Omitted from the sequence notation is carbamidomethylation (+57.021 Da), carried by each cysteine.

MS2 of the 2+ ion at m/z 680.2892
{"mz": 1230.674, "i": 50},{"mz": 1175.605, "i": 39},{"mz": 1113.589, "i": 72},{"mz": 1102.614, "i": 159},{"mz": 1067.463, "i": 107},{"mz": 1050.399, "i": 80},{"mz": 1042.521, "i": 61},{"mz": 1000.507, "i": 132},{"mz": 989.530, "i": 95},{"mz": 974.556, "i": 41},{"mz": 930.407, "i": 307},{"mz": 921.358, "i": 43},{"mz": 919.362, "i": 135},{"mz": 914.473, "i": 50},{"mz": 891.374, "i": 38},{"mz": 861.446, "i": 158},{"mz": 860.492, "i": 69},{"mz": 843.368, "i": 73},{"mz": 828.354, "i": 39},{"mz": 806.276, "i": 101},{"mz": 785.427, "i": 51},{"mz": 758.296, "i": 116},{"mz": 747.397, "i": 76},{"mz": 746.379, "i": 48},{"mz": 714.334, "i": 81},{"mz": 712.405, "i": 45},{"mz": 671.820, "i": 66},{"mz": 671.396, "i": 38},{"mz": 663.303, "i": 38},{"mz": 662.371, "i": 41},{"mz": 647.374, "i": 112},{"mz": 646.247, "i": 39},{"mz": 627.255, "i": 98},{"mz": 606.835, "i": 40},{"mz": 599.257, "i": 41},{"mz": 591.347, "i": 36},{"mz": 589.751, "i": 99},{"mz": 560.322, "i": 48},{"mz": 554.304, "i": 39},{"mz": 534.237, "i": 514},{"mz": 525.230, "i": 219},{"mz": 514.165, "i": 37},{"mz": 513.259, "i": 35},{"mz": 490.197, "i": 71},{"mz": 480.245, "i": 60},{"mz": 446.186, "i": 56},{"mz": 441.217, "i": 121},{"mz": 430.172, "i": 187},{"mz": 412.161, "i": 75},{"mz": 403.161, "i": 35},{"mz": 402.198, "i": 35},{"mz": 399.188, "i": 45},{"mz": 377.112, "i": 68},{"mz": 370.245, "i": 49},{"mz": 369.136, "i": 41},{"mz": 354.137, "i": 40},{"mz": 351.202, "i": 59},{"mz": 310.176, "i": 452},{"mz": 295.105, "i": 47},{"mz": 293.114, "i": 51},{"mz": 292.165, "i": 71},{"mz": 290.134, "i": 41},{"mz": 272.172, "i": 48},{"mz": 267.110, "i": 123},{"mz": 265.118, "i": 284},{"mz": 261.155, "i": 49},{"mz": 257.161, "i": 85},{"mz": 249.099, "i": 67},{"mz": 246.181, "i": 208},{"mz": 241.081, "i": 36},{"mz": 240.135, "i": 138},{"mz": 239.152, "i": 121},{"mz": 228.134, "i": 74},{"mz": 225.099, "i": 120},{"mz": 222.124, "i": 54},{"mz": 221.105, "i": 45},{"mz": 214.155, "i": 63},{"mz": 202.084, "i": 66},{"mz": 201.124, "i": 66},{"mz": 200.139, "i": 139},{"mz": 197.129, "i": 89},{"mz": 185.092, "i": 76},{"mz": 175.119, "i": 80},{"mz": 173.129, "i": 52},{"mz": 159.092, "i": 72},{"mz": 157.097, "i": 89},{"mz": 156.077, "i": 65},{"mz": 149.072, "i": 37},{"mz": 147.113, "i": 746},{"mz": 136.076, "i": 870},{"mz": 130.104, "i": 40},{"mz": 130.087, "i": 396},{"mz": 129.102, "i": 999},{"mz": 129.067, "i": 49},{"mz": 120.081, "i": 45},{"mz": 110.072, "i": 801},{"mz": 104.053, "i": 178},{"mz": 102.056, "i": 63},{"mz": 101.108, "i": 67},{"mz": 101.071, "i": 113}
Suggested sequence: YEHSECLMYK [99%]
Mods: only the fixed ones | Elemental formula: C59H86N14O19S2 | Monoisotopic mass: 1358.5635 Da | Mass error: +0.2 ppm | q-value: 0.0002 | Observed mass: 1358.564 Da | Residues whose order the peaks leave open: Y1-E2
Annotation: y1-H2O at 129.102, immonium Y at 136.076, immonium H at 110.072, y1 at 147.113, y8²⁺ at 534.237, y2 at 310.176, y1-NH3 at 130.087, y7 at 930.407, a2 at 265.118, y8-H2O²⁺ at 525.230, b3 at 430.172, immonium M at 104.053, b7 at 919.362, int EH at 267.110, y3 at 441.217, int HS at 225.099, y8 at 1067.463, b6 at 806.276, y9-H2O²⁺ at 589.751, y5 at 714.334, b8 at 1050.399, b3-H2O at 412.161, y6 at 843.368, y2-H2O at 292.165, int SECL at 490.197, int SEC at 377.112, immonium K at 101.108, int EH-H2O at 249.099, immonium E at 102.056, b2 at 293.114, y1-H2O M+1 at 130.104, b5 at 646.247, y4 at 554.304

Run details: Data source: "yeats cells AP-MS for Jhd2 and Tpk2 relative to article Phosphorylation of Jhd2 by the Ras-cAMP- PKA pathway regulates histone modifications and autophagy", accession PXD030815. Origin (species): Saccharomyces cerevisiae. Recorded for this sample: material: affinity-purified protein complexes from cell lysate; medium: YPD rich medium; time: grown to OD600 1.0; extract: anti-FLAG or IgG bead affinity purification, on-bead trypsin digest. For digestion, trypsin was used. For these measurements the instrument was Q Exactive HF and fragmentation was done by HCD.